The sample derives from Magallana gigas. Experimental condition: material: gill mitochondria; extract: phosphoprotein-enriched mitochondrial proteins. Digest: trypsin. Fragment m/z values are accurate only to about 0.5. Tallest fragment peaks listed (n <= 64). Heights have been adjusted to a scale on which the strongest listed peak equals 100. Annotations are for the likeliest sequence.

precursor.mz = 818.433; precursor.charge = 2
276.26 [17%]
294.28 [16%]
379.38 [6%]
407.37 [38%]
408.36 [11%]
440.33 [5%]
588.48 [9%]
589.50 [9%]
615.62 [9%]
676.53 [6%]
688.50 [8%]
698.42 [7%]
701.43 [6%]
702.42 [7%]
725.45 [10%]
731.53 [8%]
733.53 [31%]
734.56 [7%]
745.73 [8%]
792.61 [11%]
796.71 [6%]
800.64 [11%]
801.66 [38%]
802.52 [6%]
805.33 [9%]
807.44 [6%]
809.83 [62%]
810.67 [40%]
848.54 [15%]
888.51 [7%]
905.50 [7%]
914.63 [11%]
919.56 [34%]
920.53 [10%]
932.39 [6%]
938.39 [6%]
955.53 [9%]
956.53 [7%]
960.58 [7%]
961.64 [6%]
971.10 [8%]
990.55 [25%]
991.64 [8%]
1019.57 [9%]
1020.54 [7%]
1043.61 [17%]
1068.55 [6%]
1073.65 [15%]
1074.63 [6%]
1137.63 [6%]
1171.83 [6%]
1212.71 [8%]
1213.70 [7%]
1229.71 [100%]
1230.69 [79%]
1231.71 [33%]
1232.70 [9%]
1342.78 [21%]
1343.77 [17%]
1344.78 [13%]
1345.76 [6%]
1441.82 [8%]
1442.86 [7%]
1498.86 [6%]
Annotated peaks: 932.39: y7, 1019.57: y8 +S, 1229.71: y10 +PL, 615.62: y10(2+), 1342.78: y11 +I, 1441.82: y12 +V, 1498.86: y13 +G, 294.28: b3 +HGV, 407.37: b4 +I, 805.33: b8, 745.73: b13(2+), 914.63: y7-H2O, 276.26: b3-H2O, 379.38: a4, 589.50: a6, 676.53: a7, 809.83: parent-H2O(2+), 408.36: b4 isotope, 1020.54: y8 isotope, 1230.69: y10 isotope, 1343.77: y11 isotope, 1442.86: y12 isotope
Best match: HGVIPLSTYMLNYK, 0.99
Calculated mass: 1634.8490 Da
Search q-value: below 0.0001
Measured neutral mass: 1634.851 Da
Stretches of unproven order: P5-L6, Y9-Y13